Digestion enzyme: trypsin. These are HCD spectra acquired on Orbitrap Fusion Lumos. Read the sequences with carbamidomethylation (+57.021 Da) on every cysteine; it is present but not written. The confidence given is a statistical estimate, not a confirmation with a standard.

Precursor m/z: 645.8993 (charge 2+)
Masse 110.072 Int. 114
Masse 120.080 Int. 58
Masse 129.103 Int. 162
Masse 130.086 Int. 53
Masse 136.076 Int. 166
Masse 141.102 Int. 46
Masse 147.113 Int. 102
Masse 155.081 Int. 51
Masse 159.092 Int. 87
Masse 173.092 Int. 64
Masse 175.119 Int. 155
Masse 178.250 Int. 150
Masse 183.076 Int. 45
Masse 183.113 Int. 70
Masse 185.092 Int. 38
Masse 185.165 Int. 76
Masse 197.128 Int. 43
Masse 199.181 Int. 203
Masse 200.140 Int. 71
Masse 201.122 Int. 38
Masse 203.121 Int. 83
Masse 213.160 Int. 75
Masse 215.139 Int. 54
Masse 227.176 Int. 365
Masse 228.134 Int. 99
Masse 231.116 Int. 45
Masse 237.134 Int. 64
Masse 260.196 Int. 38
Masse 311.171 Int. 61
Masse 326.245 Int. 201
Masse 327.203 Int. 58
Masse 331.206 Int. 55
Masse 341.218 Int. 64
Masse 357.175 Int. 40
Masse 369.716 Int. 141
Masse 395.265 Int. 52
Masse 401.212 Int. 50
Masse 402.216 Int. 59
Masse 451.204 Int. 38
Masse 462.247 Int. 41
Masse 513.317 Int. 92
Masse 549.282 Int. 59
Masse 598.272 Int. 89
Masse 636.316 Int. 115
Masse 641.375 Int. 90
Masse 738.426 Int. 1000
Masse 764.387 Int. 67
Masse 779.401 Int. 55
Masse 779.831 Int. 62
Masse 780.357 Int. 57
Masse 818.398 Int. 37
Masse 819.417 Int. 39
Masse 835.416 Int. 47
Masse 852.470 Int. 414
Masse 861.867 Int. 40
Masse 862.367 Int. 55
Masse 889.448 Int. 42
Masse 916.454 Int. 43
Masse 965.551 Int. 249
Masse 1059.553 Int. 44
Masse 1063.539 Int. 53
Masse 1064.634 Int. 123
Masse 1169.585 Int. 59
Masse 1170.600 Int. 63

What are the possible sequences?
ILVLNPGAPAAVR
Certainty: almost certain

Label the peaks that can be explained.
  155.081 internal-PG
  175.119 y1
  185.165 internal-LV-CO
  199.181 a2
  200.140 internal-LN-CO
  213.160 internal-LV
  227.176 b2
  228.134 internal-LN
  311.171 internal-APAA
  326.245 b3
  327.203 internal-VLN
  369.716 y8^2
  513.317 y5
  641.375 y7
  738.426 y8
  852.470 y9
  965.551 y10

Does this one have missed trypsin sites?
There are none.